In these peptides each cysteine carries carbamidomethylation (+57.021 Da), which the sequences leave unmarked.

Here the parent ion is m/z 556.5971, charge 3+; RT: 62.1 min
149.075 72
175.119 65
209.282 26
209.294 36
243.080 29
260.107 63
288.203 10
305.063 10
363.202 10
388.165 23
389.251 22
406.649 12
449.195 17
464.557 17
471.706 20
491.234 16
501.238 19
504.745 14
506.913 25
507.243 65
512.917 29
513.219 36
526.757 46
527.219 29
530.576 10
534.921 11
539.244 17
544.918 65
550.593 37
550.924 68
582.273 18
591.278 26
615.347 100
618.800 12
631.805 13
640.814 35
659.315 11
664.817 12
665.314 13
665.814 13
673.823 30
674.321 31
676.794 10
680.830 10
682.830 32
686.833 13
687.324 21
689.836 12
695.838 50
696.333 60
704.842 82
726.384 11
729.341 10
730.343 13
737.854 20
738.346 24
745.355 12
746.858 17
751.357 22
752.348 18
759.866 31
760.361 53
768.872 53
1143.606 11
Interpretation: no confident match
Neutral mass: 1666.769 Da

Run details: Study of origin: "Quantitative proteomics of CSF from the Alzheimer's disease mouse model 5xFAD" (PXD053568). Sample from Mus musculus. Sample conditions: material: cerebrospinal fluid. Proteolytic enzyme: trypsin. These are HCD spectra acquired on Q Exactive HF.